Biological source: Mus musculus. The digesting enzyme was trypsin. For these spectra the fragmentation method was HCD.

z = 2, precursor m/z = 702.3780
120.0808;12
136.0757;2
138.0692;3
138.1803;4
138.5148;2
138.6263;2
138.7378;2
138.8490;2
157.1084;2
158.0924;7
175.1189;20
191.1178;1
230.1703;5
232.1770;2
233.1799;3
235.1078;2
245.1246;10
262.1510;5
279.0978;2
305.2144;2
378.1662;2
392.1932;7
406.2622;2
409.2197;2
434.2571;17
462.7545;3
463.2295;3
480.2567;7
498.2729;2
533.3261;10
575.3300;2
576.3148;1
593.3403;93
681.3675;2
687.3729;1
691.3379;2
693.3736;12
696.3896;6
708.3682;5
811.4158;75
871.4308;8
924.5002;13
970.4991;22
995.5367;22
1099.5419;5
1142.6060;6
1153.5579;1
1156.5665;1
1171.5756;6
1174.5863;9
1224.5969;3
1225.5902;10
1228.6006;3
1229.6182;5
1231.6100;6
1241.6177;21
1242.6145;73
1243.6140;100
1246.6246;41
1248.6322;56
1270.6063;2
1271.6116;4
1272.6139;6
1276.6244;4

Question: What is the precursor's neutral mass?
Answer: Using (m/z − 1.00728) × 2, the mass is 1402.741 Da.

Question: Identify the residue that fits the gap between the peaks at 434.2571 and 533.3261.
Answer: For a gap of 99.0690, the match is valine (V), with residue mass 99.0684.

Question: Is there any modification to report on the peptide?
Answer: Yes, report a TMTpro tag on the N-terminus.

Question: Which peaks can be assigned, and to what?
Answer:
ion	m/z
y1 +R	175.1189
y2 +S	262.1510
y3 +F	409.2197
y4 +A	480.2567
y5 +I	593.3403
y6 +D	708.3682
y7 +Y	871.4308
y8 +V	970.4991
b1 +[TMTpro]-E	434.2571
b2 +V	533.3261
b3 +Y	696.3896
b4 +D	811.4158
b5 +I	924.5002
b6 +A	995.5367
b7 +F	1142.6060
y1-H2O	157.1084
y1-NH3	158.0924
y2-NH3	245.1246
y3-NH3	392.1932
y4-NH3	463.2295
y5-H2O	575.3300
y5-NH3	576.3148
y6-NH3	691.3379
a1	406.2622
prec-H2O++	693.3736
internal FS	235.1078
internal YD	279.0978
internal VYD	378.1662
imm(F)	120.0808
imm(Y)	136.0757
whole tag	305.2144

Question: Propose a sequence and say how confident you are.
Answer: [TMTpro]-EVYDIAFSR
How sure: 99%
Next best: nothing close

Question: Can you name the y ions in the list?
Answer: y1, y2, y3, y4, y5, y6, y7 and y8.